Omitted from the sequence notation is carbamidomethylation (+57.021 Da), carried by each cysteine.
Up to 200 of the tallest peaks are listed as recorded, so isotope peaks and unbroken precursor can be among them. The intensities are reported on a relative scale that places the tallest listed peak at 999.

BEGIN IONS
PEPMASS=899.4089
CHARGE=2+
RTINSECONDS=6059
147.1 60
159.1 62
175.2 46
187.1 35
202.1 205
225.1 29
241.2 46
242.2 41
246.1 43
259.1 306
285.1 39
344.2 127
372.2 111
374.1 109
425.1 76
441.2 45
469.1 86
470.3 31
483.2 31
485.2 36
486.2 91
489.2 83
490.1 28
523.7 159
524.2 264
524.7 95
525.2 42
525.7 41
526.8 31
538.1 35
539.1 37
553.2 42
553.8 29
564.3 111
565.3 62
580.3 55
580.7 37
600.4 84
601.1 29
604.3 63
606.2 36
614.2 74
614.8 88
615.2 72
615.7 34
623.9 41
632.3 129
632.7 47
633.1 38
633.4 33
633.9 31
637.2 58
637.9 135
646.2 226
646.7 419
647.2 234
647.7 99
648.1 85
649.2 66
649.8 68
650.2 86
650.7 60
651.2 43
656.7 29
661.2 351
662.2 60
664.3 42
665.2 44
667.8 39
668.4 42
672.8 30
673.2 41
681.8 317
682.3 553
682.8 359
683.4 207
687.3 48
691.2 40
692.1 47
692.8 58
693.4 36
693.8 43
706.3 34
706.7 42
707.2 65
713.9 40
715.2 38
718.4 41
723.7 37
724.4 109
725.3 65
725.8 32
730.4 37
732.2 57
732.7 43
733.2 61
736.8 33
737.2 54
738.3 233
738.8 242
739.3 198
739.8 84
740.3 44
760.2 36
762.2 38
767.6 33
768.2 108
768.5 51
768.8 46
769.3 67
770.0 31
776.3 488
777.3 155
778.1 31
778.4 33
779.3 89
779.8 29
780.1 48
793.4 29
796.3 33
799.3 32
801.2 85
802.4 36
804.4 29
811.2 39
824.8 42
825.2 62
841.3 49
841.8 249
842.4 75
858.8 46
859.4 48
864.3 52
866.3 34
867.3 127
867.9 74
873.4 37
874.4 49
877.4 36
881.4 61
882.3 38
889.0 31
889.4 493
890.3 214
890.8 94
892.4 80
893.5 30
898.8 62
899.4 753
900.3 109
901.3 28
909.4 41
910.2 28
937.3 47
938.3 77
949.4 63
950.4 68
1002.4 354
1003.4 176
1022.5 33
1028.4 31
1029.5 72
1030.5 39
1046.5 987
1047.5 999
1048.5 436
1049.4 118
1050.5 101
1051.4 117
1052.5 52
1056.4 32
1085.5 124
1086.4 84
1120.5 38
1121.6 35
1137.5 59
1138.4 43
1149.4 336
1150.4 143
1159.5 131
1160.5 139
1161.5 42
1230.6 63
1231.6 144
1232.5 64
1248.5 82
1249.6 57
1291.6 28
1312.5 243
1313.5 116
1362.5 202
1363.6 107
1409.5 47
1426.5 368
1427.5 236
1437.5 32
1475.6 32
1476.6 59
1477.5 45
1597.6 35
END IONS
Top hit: NSGINYM(ox)ILDGDDQAR (prob. 0.99)
Modifications: oxidation on M7
Molecular formula: C73H116N22O29S
Precursor error: +1.8 ppm
Share of listed intensity explained: 27%
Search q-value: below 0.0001
Protein: Breast cancer anti-estrogen resistance protein 3 homolog (Bcar3, Q9QZK2)
Position in protein: 465-480
Species: Mus musculus
Residues the ladder does not order: N1-S2
Annotated peaks:
mz,ion
175.2,y1
202.1,b2
241.2,b3-18
246.1,y2
259.1,b3
344.2,a4
372.2,b4
374.1,y3
469.1,b5-17
470.3,b5-17 M+1
486.2,b5
489.2,y4
490.1,y4 M+1
604.3,y5
632.3,b6-17
661.2,y6
662.2,y6 M+1
776.3,y7
777.3,y7 M+1
779.3,b7-17
796.3,b7
889.4,y8
892.4,b8-17
893.5,b8-17 M+1
909.4,b8
910.2,b8 M+1
1002.4,y9
1003.4,y9 M+1
1022.5,b9
1120.5,b10-17
1137.5,b10
1138.4,b10 M+1
1149.4,y10
1150.4,y10 M+1
1312.5,y11
1313.5,y11 M+1
1409.5,y12-17
1426.5,y12
1427.5,y12 M+1

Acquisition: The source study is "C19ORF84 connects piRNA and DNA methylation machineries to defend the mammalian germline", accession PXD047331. Organism of origin: Mus musculus. The proteins had been digested by trypsin. Fragment spectra were generated by HCD and measured on Orbitrap Fusion Lumos. MS2 resolution: low (0.5 m/z tolerance).